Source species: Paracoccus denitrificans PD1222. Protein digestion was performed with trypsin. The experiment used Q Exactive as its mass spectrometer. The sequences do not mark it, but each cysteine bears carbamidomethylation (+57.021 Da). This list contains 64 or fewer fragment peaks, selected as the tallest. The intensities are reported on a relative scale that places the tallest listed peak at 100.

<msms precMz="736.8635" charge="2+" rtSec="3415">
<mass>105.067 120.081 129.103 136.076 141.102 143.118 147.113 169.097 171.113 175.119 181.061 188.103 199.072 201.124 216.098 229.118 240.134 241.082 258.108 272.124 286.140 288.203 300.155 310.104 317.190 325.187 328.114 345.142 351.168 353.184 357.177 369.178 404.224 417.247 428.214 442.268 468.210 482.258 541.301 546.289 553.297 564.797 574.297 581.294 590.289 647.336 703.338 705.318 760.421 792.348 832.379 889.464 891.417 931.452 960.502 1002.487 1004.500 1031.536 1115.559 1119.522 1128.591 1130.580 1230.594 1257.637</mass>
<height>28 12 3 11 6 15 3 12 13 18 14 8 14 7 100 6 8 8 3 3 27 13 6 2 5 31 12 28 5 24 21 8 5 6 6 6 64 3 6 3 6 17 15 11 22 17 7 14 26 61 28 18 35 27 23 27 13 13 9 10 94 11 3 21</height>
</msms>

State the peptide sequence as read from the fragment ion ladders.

Converting the precursor at m/z 736.8635 (2+) to neutral mass gives 1471.712 Da.

Reading the y ions from the C-terminus, with water plus a proton (19.018) as the start:
y1 175.119: +156.101 = R
y2 288.203: +113.084 = L/I
y3 417.247: +129.044 = E
y4 546.289: +129.042 = E
y5 647.336: +101.047 = T
y6 760.421: +113.085 = L/I
y7 889.464: +129.043 = E
y8 960.502: +71.038 = A
y9 1031.536: +71.034 = A
y10 1128.591: +97.055 = P
y11 1257.637: +129.046 = E
The gap from the last y ion to the whole peptide (MH+) is 215.08, which corresponds to tentatively N + T, or Q + S, order unknown

Series: b; read from: N-terminus; start: a proton (1.007):
b2 216.098: +215.091 = tentatively N + T, or Q + S, order unknown
b3 345.142: +129.044 = E

The steps fix <gap 215.091>EPAAELTEELR, where a mass stands for residues that they leave open. Mass does not tell L from I, so L stands for either.

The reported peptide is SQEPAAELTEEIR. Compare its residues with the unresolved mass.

Gap 215.091 -> SQ (215.091)
Total: 1471.715 Da calculated, 1471.712 Da from the precursor.

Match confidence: 99%
Peak annotations: y1 = 175.119, a2 = 188.103, b2-NH3 = 199.072, b2 = 216.098, int PAA = 240.134, int AAE = 272.124, y2 = 288.203, b3-NH3 = 328.114, b3 = 345.142, int EPAA = 369.178, y3 = 417.247, int PAAEL = 482.258, y4 = 546.289, y10 2+ = 564.797, y5 = 647.336, y6 = 760.421, y7 = 889.464, y8 = 960.502, y9 = 1031.536, y10 = 1128.591, y11 = 1257.637